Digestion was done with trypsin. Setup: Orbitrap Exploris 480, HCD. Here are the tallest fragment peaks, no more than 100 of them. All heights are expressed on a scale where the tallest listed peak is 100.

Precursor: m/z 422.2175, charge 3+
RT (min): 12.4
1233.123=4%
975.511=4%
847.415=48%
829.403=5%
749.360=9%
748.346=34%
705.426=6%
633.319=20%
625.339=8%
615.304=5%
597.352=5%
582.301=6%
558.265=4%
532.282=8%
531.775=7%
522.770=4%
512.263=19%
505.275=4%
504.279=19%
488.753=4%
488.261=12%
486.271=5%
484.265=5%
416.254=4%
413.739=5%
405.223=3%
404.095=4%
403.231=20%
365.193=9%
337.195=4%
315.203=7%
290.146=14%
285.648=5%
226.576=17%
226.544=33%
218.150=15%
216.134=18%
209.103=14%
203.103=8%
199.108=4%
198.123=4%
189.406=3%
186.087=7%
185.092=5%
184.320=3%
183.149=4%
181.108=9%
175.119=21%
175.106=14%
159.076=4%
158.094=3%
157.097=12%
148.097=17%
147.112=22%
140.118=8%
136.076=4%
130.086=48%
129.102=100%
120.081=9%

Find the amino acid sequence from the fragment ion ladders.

Since the precursor at m/z 422.2175 has charge 3+, its neutral mass is 1263.631 Da.

y ladder as read from the C-terminus, with water plus a proton (19.018) as the base:
y1 175.119: +156.101 = R
y2 290.146: +115.027 = D
y3 403.231: +113.085 = L/I
y4 504.279: +101.048 = T
y5 633.319: +129.040 = E
y6 748.346: +115.027 = D
y7 847.415: +99.069 = V
Going from the last y ion to the whole peptide (MH+): 417.22 = an unread stretch

b ladder (N-terminus first), start = proton (1.007):
b2 203.103: +202.096 = maybe A + M, or T + T; order not shown
b 975.511: +772.408 = an unread stretch
Subtracting water and the last b ion from MH+: 271.12 = maybe D + R; order not shown

Given the precursor mass, the b ion at 203.103 and the y ion at 847.415 break bonds that are 215.13 apart: maybe K + S; order not shown

The steps fix [202.096 Da][215.13 Da]VDETLDR, where a mass stands for residues that they leave open. Leu and Ile weigh the same, so both are written L.

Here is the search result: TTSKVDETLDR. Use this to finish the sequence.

TT accounts for the 202.096 gap (calc. 202.095).
SK accounts for the 215.13 gap (calc. 215.127).
The whole peptide comes to 1263.631 Da, against 1263.631 measured.

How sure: good, 95%
Labelled peaks: 175.12 y1, 290.15 y2, 403.23 y3, 504.28 y4, 633.32 y5, 748.35 y6, 847.42 y7, 531.78 y9++, 582.30 y10++, 203.10 b2, 975.51 b9, 488.26 b9++, 158.09 y1-NH3, 486.27 y4-H2O, 829.40 y7-H2O, 522.77 y9-H2O++, 185.09 b2-H2O, 615.30 b6-NH3, 175.11 a2, 315.20 int SKV, 416.25 int TSKV